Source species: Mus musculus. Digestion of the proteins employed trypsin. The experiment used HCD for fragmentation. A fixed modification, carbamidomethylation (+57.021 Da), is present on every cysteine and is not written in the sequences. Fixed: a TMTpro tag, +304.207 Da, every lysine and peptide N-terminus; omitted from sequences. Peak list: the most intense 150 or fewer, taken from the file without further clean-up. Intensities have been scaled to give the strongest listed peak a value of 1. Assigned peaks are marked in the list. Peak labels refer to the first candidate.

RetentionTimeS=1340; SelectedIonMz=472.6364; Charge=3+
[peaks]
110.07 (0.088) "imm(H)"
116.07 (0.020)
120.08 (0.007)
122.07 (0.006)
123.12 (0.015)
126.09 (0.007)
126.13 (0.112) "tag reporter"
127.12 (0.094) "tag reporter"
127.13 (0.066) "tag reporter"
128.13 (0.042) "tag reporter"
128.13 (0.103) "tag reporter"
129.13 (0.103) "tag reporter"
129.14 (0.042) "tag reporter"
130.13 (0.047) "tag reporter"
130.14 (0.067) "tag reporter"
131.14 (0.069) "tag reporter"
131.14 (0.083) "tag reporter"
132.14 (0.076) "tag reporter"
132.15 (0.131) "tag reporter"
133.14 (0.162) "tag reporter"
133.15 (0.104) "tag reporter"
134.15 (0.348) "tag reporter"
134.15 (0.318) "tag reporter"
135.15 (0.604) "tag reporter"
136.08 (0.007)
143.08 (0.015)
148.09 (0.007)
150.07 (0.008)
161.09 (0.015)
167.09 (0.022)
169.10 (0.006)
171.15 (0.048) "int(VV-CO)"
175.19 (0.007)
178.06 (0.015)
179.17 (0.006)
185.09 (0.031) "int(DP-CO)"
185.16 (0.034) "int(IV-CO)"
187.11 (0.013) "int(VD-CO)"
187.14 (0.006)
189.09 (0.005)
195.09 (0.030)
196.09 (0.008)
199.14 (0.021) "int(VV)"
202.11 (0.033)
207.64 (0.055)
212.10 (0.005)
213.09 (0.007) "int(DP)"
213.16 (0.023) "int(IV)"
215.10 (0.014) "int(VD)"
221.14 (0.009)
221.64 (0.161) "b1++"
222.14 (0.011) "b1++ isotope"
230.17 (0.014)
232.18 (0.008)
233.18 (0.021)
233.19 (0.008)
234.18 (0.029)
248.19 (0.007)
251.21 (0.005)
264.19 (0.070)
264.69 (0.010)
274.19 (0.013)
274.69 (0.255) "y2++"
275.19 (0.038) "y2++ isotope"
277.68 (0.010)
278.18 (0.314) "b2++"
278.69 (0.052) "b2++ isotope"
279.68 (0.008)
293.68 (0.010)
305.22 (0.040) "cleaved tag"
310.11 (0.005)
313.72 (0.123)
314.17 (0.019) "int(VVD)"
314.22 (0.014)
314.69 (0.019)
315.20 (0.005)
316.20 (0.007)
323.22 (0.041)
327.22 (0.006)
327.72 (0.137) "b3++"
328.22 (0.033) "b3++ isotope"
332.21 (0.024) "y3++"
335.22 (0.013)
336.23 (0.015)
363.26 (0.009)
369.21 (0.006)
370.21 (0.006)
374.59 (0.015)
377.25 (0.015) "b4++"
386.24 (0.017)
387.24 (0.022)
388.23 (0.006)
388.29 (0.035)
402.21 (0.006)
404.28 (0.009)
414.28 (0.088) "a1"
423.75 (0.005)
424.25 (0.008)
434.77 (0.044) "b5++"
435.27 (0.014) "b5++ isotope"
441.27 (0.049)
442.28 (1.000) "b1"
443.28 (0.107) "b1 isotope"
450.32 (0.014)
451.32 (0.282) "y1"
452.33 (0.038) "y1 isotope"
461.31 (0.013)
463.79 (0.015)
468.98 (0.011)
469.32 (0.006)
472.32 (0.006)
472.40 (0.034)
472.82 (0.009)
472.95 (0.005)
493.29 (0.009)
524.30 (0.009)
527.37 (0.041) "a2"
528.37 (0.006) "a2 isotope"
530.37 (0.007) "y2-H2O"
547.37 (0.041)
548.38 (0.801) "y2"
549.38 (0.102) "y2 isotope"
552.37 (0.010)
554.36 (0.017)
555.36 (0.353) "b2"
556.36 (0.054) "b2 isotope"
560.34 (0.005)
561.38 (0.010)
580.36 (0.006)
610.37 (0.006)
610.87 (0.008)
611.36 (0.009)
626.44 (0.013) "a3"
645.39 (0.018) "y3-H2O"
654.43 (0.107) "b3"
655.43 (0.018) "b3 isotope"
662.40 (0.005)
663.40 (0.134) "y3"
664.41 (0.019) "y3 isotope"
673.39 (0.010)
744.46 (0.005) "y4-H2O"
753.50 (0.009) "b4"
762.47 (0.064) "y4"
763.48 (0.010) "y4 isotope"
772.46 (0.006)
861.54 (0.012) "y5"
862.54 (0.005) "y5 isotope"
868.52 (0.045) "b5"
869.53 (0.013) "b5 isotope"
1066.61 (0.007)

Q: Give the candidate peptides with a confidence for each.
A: HIVVDPK
P(correct): 90%
Could also be: n/a

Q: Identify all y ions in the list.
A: y1, y2, y3, y4 and y5.

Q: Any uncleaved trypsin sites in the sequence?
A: Missed cleavages: none.